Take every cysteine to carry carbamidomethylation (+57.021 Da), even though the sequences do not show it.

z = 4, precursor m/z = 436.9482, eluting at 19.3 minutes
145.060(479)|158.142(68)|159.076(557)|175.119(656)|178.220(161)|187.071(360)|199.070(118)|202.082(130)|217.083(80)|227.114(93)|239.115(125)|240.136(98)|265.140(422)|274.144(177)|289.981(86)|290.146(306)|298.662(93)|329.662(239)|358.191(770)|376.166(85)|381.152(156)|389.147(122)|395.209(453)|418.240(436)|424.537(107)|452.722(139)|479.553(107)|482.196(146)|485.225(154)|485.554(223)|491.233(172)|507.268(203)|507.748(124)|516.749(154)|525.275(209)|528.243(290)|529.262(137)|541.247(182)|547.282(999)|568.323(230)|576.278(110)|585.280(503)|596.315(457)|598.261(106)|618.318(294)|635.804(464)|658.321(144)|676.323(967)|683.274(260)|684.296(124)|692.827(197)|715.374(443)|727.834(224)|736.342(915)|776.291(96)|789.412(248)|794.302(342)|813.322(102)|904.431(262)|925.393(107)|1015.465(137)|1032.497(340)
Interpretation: SGESNTHQDIEEKDR, probability 99%
PTMs: none
Chemical formula: C68H109N23O31
Bond coverage: 13 of 14
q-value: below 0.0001
From protein: ATP-dependent clpX-like chaperone, mitochondrial (CLPX, O76031)
Protein positions: 463-477
Species: Homo sapiens
Observed mass: 1743.764 Da
Explained peaks:
145.060(479) <b2>|158.142(68) <unknown>|159.076(557) <internal-GE-CO>|175.119(656) <y1>|178.220(161) <unknown>|187.071(360) <internal-GE>|199.070(118) <internal-ES-H2O>|202.082(130) <internal-SN>|217.083(80) <internal-ES>|227.114(93) <unknown>|239.115(125) <internal-TH>|240.136(98) <unknown>|265.140(422) <y4-H2O++>|274.144(177) <y4++>|289.981(86) <unknown>|290.146(306) <y2>|298.662(93) <unknown>|329.662(239) <y5-H2O++>|358.191(770) <unknown>|376.166(85) <unknown>|381.152(156) <internal-HQD>|389.147(122) <unknown>|395.209(453) <y6++>|418.240(436) <y3>|424.537(107) <unknown>|452.722(139) <y7++>|479.553(107) <unknown>|482.196(146) <internal-THQD>|485.225(154) <unknown>|485.554(223) <unknown>|491.233(172) <y12+++>|507.268(203) <unknown>|507.748(124) <y8-H2O++>|516.749(154) <y8++>|525.275(209) <unknown>|528.243(290) <unknown>|529.262(137) <unknown>|541.247(182) <unknown>|547.282(999) <y4>|568.323(230) <unknown>|576.278(110) <y9-H2O++>|585.280(503) <y9++>|596.315(457) <unknown>|598.261(106) <unknown>|618.318(294) <unknown>|635.804(464) <y10++>|658.321(144) <y5-H2O>|676.323(967) <y5>|683.274(260) <unknown>|684.296(124) <unknown>|692.827(197) <y11++>|715.374(443) <unknown>|727.834(224) <y12-NH3++>|736.342(915) <y12++>|776.291(96) <unknown>|789.412(248) <y6>|794.302(342) <unknown>|813.322(102) <unknown>|904.431(262) <y7>|925.393(107) <unknown>|1015.465(137) <y8-NH3>|1032.497(340) <y8>

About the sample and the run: The sample originates from Homo sapiens. Sample conditions: material: retinal pigment epithelium, organelle-enriched fraction; clinical group: early AMD (Minnesota Grading System stage 2). The peptides result from digestion with trypsin. For these measurements the instrument was Orbitrap Fusion Lumos.